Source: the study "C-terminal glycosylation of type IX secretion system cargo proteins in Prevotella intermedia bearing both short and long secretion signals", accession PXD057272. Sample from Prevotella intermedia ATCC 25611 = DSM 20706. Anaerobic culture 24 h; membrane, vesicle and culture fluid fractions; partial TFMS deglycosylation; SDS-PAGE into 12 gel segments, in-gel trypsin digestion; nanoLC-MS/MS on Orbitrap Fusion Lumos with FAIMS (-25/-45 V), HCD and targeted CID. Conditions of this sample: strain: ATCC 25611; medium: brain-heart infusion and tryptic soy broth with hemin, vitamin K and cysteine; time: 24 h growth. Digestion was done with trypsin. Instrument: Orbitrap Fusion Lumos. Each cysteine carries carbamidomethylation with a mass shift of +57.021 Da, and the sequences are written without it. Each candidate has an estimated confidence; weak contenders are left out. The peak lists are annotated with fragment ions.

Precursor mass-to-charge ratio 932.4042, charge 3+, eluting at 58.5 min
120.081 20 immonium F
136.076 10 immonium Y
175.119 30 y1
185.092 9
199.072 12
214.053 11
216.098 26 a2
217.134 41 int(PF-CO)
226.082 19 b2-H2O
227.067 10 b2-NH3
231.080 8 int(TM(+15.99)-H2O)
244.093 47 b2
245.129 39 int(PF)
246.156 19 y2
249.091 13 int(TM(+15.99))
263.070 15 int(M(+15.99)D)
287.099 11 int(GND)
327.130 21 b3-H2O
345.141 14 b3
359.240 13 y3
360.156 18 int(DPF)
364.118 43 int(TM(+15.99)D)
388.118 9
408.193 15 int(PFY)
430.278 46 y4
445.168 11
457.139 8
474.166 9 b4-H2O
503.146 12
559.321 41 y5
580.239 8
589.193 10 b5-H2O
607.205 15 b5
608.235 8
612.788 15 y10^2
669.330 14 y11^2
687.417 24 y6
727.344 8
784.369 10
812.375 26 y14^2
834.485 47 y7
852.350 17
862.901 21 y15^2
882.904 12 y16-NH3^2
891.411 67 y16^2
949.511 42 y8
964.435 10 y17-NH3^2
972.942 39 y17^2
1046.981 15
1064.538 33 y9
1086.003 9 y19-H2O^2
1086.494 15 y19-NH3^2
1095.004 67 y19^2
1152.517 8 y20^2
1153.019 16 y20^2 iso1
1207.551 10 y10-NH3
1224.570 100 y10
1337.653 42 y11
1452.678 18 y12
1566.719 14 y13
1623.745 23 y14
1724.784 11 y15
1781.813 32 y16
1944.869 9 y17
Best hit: NETM(+15.99)DPFYGTGNDICDDFKEALAR [very high, 99%]
Chemical formula: C118H175N31O44S2
Mass error: +2.0 ppm
Bonds covered: 21 of 23
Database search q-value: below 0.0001